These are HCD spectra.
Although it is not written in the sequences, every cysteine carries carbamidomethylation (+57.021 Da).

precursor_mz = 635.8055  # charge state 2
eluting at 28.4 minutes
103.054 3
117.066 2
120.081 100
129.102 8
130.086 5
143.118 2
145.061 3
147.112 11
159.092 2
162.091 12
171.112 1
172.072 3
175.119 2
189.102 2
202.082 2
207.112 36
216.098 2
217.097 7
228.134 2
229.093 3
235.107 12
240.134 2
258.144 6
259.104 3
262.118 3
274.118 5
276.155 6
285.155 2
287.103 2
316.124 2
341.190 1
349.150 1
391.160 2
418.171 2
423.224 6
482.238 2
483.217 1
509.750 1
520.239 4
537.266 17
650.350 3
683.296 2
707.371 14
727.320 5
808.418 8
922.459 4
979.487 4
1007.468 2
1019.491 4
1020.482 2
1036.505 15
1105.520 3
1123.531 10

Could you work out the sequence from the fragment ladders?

The precursor at m/z 635.8055 with charge 2+ has a neutral mass of 1269.596 Da.

y series read C-terminus first; origin at water plus a proton (19.018):
y1 147.112: +128.094 = K
y2 276.155: +129.043 = E
y3 423.224: +147.069 = F
y4 537.266: +114.042 = N
y5 650.350: +113.084 = L/I
y6 707.371: +57.021 = G
y7 808.418: +101.047 = T
y8 922.459: +114.041 = N
y9 979.487: +57.028 = G
y10 1036.505: +57.018 = G
y11 1123.531: +87.026 = S
The last y ion falls 147.07 short of MH+, which corresponds to F

b series read N-terminus first; origin at a proton (1.007):
b2 235.107: +234.100 = possibly A + Y, or F + S, or H + P
b ion 349.150: +114.043 = maybe N, or G + G

Matched to FSGGNTGINFEK, 1269.599 Da calc. These steps cannot tell L from I.

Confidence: 99%
Peak annotations: 117.066 is int(SG-CO); 120.081 is immonium F; 129.102 is y1-H2O; 130.086 is y1-NH3; 143.118 is int(GI-CO); 145.061 is int(SG); 147.112 is y1; 171.112 is int(GI); 172.072 is int(GN); 202.082 is int(SGG); 207.112 is a2; 216.098 is int(NT); 217.097 is b2-H2O; 228.134 is int(IN); 229.093 is int(GGN); 235.107 is b2; 258.144 is y2-H2O; 262.118 is int(NF); 274.118 is b3-H2O; 276.155 is y2; 285.155 is int(GIN); 316.124 is int(SGGN); 349.150 is b4; 391.160 is int(NFE); 423.224 is y3; 509.750 is y10-H2O++; 520.239 is y4-NH3; 537.266 is y4; 650.350 is y5; 707.371 is y6; 808.418 is y7; 922.459 is y8; 979.487 is y9; 1036.505 is y10; 1105.520 is y11-H2O; 1123.531 is y11